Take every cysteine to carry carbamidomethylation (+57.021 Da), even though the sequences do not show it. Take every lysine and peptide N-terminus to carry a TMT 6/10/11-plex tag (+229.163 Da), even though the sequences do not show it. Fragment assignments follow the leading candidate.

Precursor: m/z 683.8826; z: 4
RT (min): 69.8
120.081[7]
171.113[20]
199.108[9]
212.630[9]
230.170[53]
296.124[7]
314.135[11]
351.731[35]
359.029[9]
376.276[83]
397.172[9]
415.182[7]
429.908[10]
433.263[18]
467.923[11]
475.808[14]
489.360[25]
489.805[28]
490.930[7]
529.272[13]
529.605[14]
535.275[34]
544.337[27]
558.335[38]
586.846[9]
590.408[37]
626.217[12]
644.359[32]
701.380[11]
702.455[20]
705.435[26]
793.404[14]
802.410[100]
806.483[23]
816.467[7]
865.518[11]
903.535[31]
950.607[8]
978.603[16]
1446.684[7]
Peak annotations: 802.410 -> b10 2+; 376.276 -> y1; 230.170 -> whole tag; 558.335 -> b5 2+; 590.408 -> y3; 351.731 -> b2 2+; 535.275 -> b10 3+; 644.359 -> b7 2+; 903.535 -> y6; 489.805 -> b4 2+; 705.435 -> y4; 489.360 -> y2; 806.483 -> y5; 171.113 -> PT-CO internal; 702.455 -> b2; 433.263 -> b3 2+; 978.603 -> b4; 793.404 -> b10-H2O 2+; 467.923 -> b8 3+; 314.135 -> PTD internal; 865.518 -> b3; 701.380 -> b8 2+; 429.908 -> b7 3+; 586.846 -> b6 2+; 199.108 -> PT internal; 950.607 -> a4; 296.124 -> PTD-H2O internal; 415.182 -> PTDT internal
Best match: KDYLHGDNSDIIPTDTIK
Reliability: 99%
Modified residues: only the fixed ones | Molecular formula: C113[13C]12H201N26[15N]3O38 | Calculated monoisotopic mass: 2731.5001 Da | Error: +0.4 ppm | Cleavages seen: 14 of 17 | Protein match: Uricase (Uox, P25688) | Residues: 55-72 | Observed mass: 2731.501 Da | Stretches of unproven order: K1-D2, S9-D10

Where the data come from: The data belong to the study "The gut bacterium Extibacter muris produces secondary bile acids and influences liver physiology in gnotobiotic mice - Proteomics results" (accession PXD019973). Sample species: Mus musculus. Sample details: material: liver. The protease here was trypsin. Instrument of acquisition: Q Exactive HF.